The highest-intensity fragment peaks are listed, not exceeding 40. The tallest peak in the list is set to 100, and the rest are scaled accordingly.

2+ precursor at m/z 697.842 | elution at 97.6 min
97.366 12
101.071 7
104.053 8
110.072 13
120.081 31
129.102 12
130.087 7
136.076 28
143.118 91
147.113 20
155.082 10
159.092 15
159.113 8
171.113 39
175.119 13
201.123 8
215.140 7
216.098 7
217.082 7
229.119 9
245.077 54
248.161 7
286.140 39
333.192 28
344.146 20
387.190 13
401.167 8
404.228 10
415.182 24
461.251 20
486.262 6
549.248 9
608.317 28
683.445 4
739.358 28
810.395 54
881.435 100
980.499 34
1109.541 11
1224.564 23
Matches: {"GIDEVAAMFGAWK": "firm"}
Mods: none; Calculated monoisotopic mass: 1393.6700 Da; Intensity explained: 84%; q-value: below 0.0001; Taxon: Paracoccus denitrificans; Residues whose order the peaks leave open: G1-I2
Matched peaks: 104.053 = immonium M, 120.081 = immonium F, 129.102 = y1-H2O, 130.087 = y1-NH3, 143.118 = a2, 147.113 = y1, 159.092 = immonium W, 171.113 = b2, 201.123 = int ID-CO, 217.082 = int DE-CO, 229.119 = int ID, 245.077 = int DE, 286.140 = b3, 333.192 = y2, 344.146 = int DEV, 387.190 = a4, 404.228 = y3, 415.182 = b4, 461.251 = y4, 608.317 = y5, 739.358 = y6, 810.395 = y7, 881.435 = y8, 980.499 = y9, 1109.541 = y10, 1224.564 = y11

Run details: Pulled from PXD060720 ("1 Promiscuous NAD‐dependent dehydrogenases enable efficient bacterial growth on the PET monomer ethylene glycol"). The sample originates from Paracoccus denitrificans SD1. Recorded for this sample: material: cells. The protease used was trypsin. Run on Orbitrap Exploris 480, fragmented with HCD.